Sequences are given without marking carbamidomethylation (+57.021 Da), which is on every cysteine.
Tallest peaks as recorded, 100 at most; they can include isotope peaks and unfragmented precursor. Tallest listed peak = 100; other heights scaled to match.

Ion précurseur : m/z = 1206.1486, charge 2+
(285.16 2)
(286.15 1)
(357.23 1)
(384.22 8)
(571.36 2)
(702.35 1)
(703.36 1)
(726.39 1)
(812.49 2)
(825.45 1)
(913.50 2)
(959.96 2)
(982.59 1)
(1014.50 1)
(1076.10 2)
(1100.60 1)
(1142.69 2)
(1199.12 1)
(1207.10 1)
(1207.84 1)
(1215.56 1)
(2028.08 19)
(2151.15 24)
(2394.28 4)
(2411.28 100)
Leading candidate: VNAVPASSTGEAMTLAVLQPVLDK (0.90)
Theoretical neutral mass: 2410.2778 Da; Precursor mass error: +2.0 ppm; Matched intensity: 75%; Cleavages seen: 7 of 23; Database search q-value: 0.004; Neutral mass: 2410.283 Da; Specificity: one end was not made by the enzyme
Identified fragments: 285.16 is b3; 384.22 is b4; 571.36 is y5; 726.39 is b8; 812.49 is y7; 982.59 is y9; 1215.56 is b13; 2028.08 is y20; 2411.28 is prec

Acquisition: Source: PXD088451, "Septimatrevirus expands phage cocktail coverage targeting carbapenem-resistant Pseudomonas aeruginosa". The sample was digested using trypsin. Acquisition was done on timsTOF HT.